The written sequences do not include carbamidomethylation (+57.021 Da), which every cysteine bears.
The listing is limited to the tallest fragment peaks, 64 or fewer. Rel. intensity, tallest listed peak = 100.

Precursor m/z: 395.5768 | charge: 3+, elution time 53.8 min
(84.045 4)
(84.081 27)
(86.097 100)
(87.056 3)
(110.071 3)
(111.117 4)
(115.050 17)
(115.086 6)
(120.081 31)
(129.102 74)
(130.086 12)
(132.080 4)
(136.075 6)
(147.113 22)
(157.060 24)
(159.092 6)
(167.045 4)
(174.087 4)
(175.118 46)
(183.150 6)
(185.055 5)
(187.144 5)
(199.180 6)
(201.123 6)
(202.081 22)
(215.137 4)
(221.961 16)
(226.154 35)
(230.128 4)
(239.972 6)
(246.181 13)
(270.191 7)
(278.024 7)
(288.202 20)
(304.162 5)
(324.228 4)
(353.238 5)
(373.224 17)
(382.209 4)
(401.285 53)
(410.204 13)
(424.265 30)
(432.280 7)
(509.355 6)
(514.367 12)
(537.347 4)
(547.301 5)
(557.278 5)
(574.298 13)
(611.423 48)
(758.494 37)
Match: SNPKFPILIR - firm, 99%
Mods: none
Formula: C56H93N15O13
Theoretical neutral mass: 1183.7077 Da
Intensity explained: 60%
Bonds covered: 7 of 9
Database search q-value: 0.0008
Source protein: NADH dehydrogenase [ubiquinone] 1 alpha subcomplex subunit 2 (DPMN_159578, A0A9D4EJY2)
Observed mass: 1183.709 Da
Residues the ladder does not order: S1-N2, P3-K4
Ion assignments:
m/z 84.08: immonium K-NH3
m/z 86.10: immonium L/I
m/z 87.06: immonium N
m/z 120.08: immonium F
m/z 174.09: a_2
m/z 175.12: y_1
m/z 185.06: b_2-NH3
m/z 202.08: b_2
m/z 226.15: int. PK
m/z 270.19: y_2-H2O
m/z 288.20: y_2
m/z 324.23: int. PIL
m/z 373.22: int. PKF
m/z 401.29: y_3
m/z 410.20: b_4-NH3
m/z 514.37: y_4
m/z 574.30: b_5
m/z 611.42: y_5
m/z 758.49: y_6

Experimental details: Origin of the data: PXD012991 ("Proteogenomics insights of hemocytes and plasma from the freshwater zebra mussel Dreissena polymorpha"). The sample originates from Dreissena polymorpha. The enzyme used for digestion was trypsin. Instrument = Q Exactive.